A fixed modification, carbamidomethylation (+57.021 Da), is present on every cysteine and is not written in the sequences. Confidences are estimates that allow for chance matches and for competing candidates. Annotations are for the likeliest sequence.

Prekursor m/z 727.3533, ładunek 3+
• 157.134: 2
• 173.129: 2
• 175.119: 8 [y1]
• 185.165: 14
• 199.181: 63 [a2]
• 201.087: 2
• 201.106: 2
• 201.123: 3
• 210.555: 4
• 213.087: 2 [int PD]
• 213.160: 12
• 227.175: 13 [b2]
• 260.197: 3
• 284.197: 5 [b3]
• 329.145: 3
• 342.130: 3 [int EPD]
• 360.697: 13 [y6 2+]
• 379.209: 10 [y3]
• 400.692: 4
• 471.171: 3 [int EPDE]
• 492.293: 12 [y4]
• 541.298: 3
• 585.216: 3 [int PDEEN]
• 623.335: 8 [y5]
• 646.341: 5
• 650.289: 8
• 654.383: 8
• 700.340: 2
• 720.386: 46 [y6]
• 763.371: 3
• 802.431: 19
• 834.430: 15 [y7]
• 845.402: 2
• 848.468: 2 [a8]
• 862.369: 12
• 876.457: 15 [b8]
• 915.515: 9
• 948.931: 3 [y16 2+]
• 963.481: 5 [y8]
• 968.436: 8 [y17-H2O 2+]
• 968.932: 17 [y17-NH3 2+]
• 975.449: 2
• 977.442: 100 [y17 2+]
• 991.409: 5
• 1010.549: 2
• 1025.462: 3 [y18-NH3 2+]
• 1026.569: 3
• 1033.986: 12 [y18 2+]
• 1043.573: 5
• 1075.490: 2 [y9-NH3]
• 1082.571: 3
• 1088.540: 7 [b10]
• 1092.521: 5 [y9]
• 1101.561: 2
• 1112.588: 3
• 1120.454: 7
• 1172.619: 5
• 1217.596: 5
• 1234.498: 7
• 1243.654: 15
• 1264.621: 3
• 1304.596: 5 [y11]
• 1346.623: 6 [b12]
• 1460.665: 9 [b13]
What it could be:
* LIGGSRYEPDEENPMLGFR	0.99
Modified residues: none; Elemental formula: C95H146N26O31S; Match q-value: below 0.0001; Taxon: Cupriavidus necator; Observed mass: 2179.038 Da

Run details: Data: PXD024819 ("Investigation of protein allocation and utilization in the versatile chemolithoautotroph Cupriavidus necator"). Sample: Cupriavidus necator H16. Experimental condition: strain: H16 (DSM 428); genome: GCA_000009285.2; material: whole cells; setting: chemostat steady state; medium: minimal medium, ammonium limitation (fructose carbon source); dilution rate: 0.25 per hour. Enzyme: trypsin. MS2 spectra: HCD, acquired on Q Exactive HF.